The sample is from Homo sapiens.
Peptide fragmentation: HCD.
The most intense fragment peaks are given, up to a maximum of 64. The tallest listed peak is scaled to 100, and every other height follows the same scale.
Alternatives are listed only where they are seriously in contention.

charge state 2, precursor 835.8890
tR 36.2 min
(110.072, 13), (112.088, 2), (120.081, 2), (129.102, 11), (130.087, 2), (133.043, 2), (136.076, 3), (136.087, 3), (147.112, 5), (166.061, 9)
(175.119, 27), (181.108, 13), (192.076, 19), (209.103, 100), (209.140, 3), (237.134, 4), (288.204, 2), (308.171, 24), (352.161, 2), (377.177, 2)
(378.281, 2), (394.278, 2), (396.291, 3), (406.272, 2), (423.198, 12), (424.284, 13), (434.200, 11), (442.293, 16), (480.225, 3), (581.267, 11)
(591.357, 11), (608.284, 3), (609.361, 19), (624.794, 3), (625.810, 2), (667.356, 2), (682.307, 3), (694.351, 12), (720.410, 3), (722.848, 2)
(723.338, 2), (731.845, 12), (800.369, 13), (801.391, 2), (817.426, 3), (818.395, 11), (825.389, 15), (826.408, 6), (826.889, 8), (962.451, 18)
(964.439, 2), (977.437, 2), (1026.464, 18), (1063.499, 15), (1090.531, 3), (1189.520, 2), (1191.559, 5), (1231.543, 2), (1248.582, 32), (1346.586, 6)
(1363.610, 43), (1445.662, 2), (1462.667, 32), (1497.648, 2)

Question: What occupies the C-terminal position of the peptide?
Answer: Arginine, i.e. R.

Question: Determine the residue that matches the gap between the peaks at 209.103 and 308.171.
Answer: Observed 99.068, residue mass 99.068, matched to valine (V).

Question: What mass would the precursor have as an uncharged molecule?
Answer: Neutral mass = 2 × (m/z − 1.00728) = 1669.763 Da.

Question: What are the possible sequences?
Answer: AHVDGQTHMLFGSDR
Estimated confidence: firm

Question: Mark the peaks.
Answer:
110.072  immonium H
112.088  immonium R-17
120.081  immonium F
175.119  y1
181.108  a2
209.103  b2
209.140  internal HV-28
237.134  internal HV
308.171  b3
352.161  internal HVD
377.177  y3
423.198  b4
434.200  y4
480.225  b5
581.267  y5
608.284  b6
624.794  y11(2+)
682.307  y12(2+)
694.351  y6
723.338  y13-17(2+)
731.845  y13(2+)
800.369  y14(2+)
825.389  y7
826.889  parent-18(2+)
962.451  y8
977.437  b9
1063.499  y9
1191.559  y10
1231.543  y11-17
1248.582  y11
1346.586  y12-17
1363.610  y12
1445.662  y13-17
1462.667  y13